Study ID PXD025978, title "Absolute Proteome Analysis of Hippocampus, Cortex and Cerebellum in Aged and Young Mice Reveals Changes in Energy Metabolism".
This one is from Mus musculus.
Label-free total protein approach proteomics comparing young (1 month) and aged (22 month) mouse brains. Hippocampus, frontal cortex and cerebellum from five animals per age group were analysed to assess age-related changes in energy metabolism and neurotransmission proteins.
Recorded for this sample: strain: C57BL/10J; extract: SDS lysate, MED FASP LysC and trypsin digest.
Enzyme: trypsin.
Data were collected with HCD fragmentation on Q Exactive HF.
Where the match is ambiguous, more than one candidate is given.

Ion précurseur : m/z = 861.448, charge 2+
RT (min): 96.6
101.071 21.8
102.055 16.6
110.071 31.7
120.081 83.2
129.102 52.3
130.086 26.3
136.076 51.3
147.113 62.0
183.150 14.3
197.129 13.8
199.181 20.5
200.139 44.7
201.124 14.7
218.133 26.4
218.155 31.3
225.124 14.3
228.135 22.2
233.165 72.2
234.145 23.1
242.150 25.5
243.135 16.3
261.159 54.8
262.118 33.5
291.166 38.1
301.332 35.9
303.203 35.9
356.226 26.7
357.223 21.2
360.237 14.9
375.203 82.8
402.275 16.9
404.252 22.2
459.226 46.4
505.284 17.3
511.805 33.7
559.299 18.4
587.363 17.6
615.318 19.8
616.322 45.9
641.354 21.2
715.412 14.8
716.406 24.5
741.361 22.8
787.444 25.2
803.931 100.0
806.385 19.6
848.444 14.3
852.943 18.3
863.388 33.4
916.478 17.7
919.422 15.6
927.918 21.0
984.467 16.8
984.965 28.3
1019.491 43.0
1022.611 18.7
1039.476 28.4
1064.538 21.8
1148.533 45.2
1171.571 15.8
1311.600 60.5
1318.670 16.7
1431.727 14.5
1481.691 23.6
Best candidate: DPLDAFARGEVFIGSK 0.90
Molecular formula: C78H120N20O24 | Calculated monoisotopic mass: 1720.8784 Da | Explained intensity: 26% | Cleavages seen: 7 of 15 | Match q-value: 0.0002 | Species: Mus musculus
Peak labels: 147.113 [y1], 234.145 [y2], 291.166 [y3], 404.252 [y4], 641.354 [y12(2+)], 803.931 [y15(2+)], 1171.571 [b11], 1431.727 [b13], 129.102 [y1-H2O], 130.086 [y1-NH3], 852.943 [precursor-NH3(2+)], 615.318 [internal PLDAFA], 102.055 [E immonium], 120.081 [F immonium]
Probable co-eluting peptide: IFNIQLEDEGLYECEAENIRGK (3+), giving 261.159 [b2], 360.237 [y3], 375.203 [b3], 587.363 [y5], 716.406 [y6], 787.444 [y7], 1019.491 [y9], 1148.533 [y10], 1311.600 [y11]